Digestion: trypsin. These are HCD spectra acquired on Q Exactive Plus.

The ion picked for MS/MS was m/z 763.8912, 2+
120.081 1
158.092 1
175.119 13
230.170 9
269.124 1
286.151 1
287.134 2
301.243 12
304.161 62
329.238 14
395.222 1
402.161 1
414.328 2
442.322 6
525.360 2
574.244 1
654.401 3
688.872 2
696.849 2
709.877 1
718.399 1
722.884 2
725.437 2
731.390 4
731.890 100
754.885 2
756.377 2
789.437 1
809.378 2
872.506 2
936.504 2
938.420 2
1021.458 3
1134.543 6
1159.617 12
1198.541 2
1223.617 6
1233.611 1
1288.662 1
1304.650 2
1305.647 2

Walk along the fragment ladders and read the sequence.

The precursor at m/z 763.8912 with charge 2+ has a neutral mass of 1525.768 Da.

Starting from water plus a proton (19.018), the y series reads from the C-terminus:
y1 175.119: +156.101 = R
y2 304.161: +129.042 = E
y 809.378: +505.217 = residues not identified by this step
y 938.420: +129.042 = E
y 1198.541: +260.121 = maybe L/I + M(+15.99), or P + Y; order not shown
MH+ exceeds the last y ion by 328.23, corresponding to V with the terminal +229.16

b series, N-terminal residue first, counted from a proton (1.007):
b1 329.238: +328.231 = V with the terminal +229.16
b2 442.322: +113.084 = L/I
b4 718.399: +276.077 = maybe E + M(+15.99); order not shown
b5 789.437: +71.038 = A
b6 936.504: +147.067 = F
b 1223.617: +287.113 = maybe T + W; order not shown
Last b -> MH+ - H2O (whole peptide): 285.15 = maybe E + R, or V + W; order not shown

Between the cleavages of b 442.322 and y 938.420, by the precursor mass: 147.04 = M(+15.99)

The steps fix (+229.16)-VLM(+15.99)EAF<gap 287.113>ER, where a mass stands for residues that they leave open. L stands for leucine or isoleucine, which have the same mass.

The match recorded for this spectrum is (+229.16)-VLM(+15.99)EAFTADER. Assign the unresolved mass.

287.113 Da is TAD, whose residues add up to 287.112.
Its calculated mass is 1525.765 Da, and the precursor gives 1525.768.

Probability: 99%
Labelled peaks: imm. F (120.08) | y1-NH3 (158.09) | y1 (175.12) | tag ion (230.17) | y2-H2O (286.15) | y2-NH3 (287.13) | a1 (301.24) | y2 (304.16) | b1 (329.24) | y3-NH3 (402.16) | a2 (414.33) | b2 (442.32) | b3-CH4SO (525.36) | y5-NH3 (574.24) | b4-CH4SO (654.40) | b4 (718.40) | b5-CH4SO (725.44) | prec-CH4SO^2+ (731.89) | prec-H2O^2+ (754.89) | b5 (789.44) | y7 (809.38) | b6-CH4SO (872.51) | b6 (936.50) | y8 (938.42) | y9-CH4SO (1021.46) | y10-CH4SO (1134.54) | b9-CH4SO (1159.62) | y10 (1198.54) | b9 (1223.62) | b10-CH4SO (1288.66)